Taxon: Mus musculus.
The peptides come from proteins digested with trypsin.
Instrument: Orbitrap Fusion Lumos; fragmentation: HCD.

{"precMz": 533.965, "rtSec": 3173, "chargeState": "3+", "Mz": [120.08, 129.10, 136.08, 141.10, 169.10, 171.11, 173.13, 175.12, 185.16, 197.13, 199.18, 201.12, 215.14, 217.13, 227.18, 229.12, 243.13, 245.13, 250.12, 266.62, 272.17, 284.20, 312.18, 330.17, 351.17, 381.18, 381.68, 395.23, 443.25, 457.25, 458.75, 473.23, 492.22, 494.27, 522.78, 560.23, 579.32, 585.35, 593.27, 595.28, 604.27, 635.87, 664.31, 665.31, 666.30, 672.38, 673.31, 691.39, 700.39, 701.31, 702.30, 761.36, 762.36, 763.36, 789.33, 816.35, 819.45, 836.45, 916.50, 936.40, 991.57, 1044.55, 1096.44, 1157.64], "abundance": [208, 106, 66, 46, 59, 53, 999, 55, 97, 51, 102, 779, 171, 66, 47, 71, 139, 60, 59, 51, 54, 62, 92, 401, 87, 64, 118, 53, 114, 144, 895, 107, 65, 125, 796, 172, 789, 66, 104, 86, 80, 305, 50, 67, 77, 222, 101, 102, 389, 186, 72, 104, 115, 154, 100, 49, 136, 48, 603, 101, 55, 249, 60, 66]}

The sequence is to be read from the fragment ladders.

For the precursor at m/z 533.965 in charge state 3+, the neutral mass is 1598.873 Da.

Reading from the C-terminal end, the y series starts at water plus a proton (19.018):
y1 175.12: +156.10 = R
y2 272.17: +97.05 = P
y4 457.25: +185.08 = a gap consistent with A + N, or G + Q
y5 585.35: +128.10 = K
y6 672.38: +87.03 = S
y7 819.45: +147.07 = F
y8 916.50: +97.05 = P
y(n) 1044.55: +128.05 = a gap consistent with Q, or A + G
y(n) 1157.64: +113.09 = L/I
From the final y ion to the full peptide (MH+): 442.24 = a stretch that the mass alone does not identify

For the b series, read from the N-terminus and start from a proton (1.007):
b2 201.12: +200.11 = a gap consistent with L/I + S, or T + V
b3 330.17: +129.05 = E
b4 443.25: +113.08 = L/I

The steps fix <200.11>ELL<128.05>PFSK<185.08>PR, where a mass stands for residues that they leave open. Leu and Ile weigh the same, so both are written L.

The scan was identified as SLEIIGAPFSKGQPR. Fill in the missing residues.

SL accounts for the 200.11 gap (calc. 200.116).
GA accounts for the 128.05 gap (calc. 128.059).
GQ accounts for the 185.08 gap (calc. 185.080).
The peptide's calculated mass is 1598.878 Da.

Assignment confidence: 0.99
Peaks accounted for:
120.08  imm(F)
141.10  internal AP-CO
169.10  internal AP
171.11  internal IG
173.13  a(2)
175.12  y(1)
199.18  internal II-CO
201.12  b(2)
215.14  internal LE-CO
217.13  internal PF-CO
227.18  internal II
243.13  internal LE
245.13  internal PF
272.17  y(2)
284.20  internal IIG
330.17  b(3)
443.25  b(4)
457.25  y(4)
458.75  y(8)^2
494.27  y(9)^2
522.78  y(10)^2
579.32  y(11)^2
585.35  y(5)
635.87  y(12)^2
672.38  y(6)
691.39  y(13)-H2O^2
700.39  y(13)^2
819.45  y(7)
916.50  y(8)
1044.55  y(10)
1157.64  y(11)
Looks chimeric with: HYC[+57.0215]VILDPMGPDGK [z=3] - y(5) 473.23, b(4) 560.23, b(5) 673.31, y(8) 816.35